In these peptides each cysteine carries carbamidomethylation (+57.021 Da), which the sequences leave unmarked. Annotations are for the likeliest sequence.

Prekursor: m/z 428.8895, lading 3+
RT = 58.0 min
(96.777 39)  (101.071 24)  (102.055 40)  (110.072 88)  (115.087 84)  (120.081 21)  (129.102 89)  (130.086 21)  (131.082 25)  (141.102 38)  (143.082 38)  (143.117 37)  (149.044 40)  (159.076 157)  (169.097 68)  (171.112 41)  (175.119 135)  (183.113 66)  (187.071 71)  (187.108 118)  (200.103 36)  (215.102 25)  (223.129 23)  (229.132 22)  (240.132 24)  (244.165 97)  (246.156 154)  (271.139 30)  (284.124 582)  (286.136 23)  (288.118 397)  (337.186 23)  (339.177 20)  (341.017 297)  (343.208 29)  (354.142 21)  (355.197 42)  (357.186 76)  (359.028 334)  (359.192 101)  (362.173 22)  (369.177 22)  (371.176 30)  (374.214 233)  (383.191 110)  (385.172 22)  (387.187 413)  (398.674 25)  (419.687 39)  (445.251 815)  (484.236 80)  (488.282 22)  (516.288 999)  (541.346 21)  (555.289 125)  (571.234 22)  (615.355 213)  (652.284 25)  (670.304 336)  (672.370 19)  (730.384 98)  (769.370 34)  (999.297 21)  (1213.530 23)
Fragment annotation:
175.119: y1+
246.156: y2+
374.214: y3+
445.251: y4+
223.129: y4++
516.288: y5+
615.355: y6+
730.384: y7+
159.076: b2+
288.118: b3+
387.187: b4+
484.236: b5+
670.304: b7+
769.370: b8+
229.132: y2-NH3+
357.186: y3-NH3+
369.177: b4-H2O+
131.082: a2+
359.192: a4+
115.087: internal AA-CO
141.102: internal PA-CO
143.082: internal AA
143.117: internal VA-CO
169.097: internal PA
171.112: internal VA
187.071: internal GE
187.108: internal DV-CO
200.103: internal AQ
215.102: internal DV
271.139: internal AAQ
284.124: internal PAD
383.191: internal GEVP
101.071: Imm-Q
102.055: Imm-E
Match: TGEVPADVAAQAR, 99%
Mods: none | Matched intensity: 77% | Cleavages seen: 11 of 12 | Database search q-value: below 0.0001 | From protein: 2-iminobutanoate/2-iminopropanoate deaminase (ridA, P0AF93) | Taxon: Escherichia coli

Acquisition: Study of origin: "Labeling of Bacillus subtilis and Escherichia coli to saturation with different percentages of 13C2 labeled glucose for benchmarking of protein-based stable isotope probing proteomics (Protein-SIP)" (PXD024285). Species in the dataset: Escherichia coli and Bacillus subtilis subsp. subtilis 6051-HGW. Experimental condition: strain: K12; material: cells; medium: M9 minimal medium with glucose; treatment: glucose-2-13C labeling; dose: 0% 13C2 glucose (natural abundance). The peptides come from proteins digested with trypsin. These are HCD spectra acquired on Q Exactive Plus.